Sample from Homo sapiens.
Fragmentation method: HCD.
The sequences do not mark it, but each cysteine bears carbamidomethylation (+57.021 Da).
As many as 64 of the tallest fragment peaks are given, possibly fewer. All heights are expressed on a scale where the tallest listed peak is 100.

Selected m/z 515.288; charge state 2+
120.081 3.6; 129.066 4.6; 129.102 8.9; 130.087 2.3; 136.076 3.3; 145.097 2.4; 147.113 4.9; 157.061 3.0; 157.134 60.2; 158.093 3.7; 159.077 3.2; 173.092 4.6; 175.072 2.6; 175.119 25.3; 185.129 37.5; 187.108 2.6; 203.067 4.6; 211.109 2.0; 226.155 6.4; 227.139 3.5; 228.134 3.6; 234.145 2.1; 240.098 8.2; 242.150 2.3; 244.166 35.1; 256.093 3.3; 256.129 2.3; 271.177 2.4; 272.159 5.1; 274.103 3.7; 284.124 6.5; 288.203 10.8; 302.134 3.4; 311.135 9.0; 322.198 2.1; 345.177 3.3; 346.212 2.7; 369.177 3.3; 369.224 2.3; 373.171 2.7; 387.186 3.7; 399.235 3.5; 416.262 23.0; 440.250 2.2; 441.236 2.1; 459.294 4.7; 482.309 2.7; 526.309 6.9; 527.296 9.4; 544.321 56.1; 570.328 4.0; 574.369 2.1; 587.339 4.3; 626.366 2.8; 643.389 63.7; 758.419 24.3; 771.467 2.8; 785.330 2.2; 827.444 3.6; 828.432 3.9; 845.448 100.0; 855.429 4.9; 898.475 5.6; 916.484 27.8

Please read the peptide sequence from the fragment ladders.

The precursor m/z of 515.288 at charge 2+ translates to a neutral mass of 1028.561 Da.

y-ion ladder, read starting at the C-terminus, from H2O plus a proton (19.018):
y1 175.119: +156.101 = R
y2 288.203: +113.084 = L/I
y3 416.262: +128.059 = Q
y4 544.321: +128.059 = Q
y5 643.389: +99.068 = V
y6 758.419: +115.030 = D
y7 845.448: +87.029 = S
y8 916.484: +71.036 = A
Final y -> MH+: 113.08 = L/I

b ladder, starting at 1.007 for a proton, read from the N-terminus:
b2 185.129: +184.122 = a gap consistent with A + L/I
b3 272.159: +87.030 = S
b4 387.186: +115.027 = D

The spectrum matches LASDVQQLR, whose calculated mass is 1028.561 Da. Telling L from I takes more than these masses.

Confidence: 99%
What each peak is: {"a2": 157.134, "y1-NH3": 158.093, "internal AS": 159.077, "internal SD-CO": 175.072, "y1": 175.119, "b2": 185.129, "internal SD": 203.067, "internal VQ": 228.134, "internal QL": 242.150, "a3": 244.166, "internal ASD-H2O": 256.093, "y2-NH3": 271.177, "b3": 272.159, "internal ASD": 274.103, "internal SDV-H2O": 284.124, "y2": 288.203, "internal SDV": 302.134, "y5^2+": 322.198, "b4-H2O": 369.177, "internal ASDV": 373.171, "b4": 387.186, "y3-NH3": 399.235, "y3": 416.262, "y4-H2O": 526.309, "y4-NH3": 527.296, "y4": 544.321, "y5-NH3": 626.366, "y5": 643.389, "y6": 758.419, "y7-H2O": 827.444, "y7": 845.448, "y8-H2O": 898.475, "y8": 916.484}